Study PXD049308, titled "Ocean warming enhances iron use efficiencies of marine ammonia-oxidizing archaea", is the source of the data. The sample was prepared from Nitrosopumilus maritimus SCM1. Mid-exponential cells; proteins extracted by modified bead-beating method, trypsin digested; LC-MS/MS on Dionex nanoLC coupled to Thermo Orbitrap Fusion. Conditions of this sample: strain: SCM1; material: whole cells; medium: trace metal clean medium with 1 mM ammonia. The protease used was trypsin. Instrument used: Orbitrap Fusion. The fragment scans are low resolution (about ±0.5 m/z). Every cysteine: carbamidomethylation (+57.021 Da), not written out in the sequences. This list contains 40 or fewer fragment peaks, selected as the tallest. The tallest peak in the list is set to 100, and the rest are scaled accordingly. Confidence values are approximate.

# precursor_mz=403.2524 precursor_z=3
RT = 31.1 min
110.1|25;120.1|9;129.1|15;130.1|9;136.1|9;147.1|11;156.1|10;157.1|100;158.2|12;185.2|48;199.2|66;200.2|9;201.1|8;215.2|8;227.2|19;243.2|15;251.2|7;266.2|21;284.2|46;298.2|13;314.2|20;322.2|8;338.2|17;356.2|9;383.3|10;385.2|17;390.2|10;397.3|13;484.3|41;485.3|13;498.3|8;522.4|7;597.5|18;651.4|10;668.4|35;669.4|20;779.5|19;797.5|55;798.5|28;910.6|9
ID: LLAIEAISLHK (99%)
Mods: none
Chemical formula: C56H98N14O15
Mass error: +1.5 ppm
Share of listed intensity explained: 59%
Neutral mass: 1206.735 Da
Fragment annotation: [(199.2, "a2"), (797.5, "y7"), (284.2, "y2"), (484.3, "y4"), (668.4, "y6"), (798.5, "y7 13C"), (110.1, "H immonium"), (266.2, "y2-18"), (669.4, "y6 13C"), (227.2, "b2"), (779.5, "y7-18"), (597.5, "y5"), (129.1, "y1-18"), (298.2, "b3"), (485.3, "y4 13C"), (397.3, "y3"), (147.1, "y1"), (651.4, "y6-17"), (390.2, "y7-18(2+)"), (910.6, "y8")]